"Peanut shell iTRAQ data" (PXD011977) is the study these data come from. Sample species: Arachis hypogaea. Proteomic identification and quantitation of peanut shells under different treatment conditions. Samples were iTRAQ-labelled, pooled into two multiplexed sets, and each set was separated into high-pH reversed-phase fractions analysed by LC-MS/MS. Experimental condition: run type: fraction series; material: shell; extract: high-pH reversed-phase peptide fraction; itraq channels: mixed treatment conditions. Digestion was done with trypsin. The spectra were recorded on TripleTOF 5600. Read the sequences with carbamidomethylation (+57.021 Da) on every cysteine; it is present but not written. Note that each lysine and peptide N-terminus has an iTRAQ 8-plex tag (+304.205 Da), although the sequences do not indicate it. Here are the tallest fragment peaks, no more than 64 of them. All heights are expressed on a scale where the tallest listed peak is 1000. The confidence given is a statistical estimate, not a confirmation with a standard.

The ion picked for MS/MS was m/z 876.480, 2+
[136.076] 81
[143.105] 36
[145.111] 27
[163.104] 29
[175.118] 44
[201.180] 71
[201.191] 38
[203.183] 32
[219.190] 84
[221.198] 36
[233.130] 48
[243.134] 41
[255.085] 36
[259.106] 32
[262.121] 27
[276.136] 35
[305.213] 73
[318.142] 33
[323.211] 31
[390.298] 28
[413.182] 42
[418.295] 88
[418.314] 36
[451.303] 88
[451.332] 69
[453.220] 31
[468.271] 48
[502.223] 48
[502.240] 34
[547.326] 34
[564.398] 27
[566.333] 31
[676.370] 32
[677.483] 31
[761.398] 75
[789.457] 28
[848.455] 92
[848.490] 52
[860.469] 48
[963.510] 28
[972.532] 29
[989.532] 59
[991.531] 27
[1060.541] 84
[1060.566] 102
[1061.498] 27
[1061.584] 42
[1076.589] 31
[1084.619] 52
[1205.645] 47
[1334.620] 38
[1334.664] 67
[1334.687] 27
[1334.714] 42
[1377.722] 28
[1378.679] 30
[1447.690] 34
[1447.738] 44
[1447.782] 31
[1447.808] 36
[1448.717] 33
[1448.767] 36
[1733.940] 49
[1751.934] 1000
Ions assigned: y1 +R 175.118, y7 848.455, y8 +D 963.510, y9 +L 1076.589, y11 +EE 1334.664, b1 +L 418.295, b2 +E 547.326, b3 +E 676.370, b4 +L 789.457, b9-NH3 1334.620, b10-NH3 1447.738, a1 390.298, p 1751.934, intact tag 305.213
Peptide candidates: {"LEELDTTNMLLR": "90%"}
Modifications: only the fixed ones
Formula: C68[13C]7H130N19[15N]O25S
Observed mass: 1750.945 Da
Residues the ladder does not order: T6-L11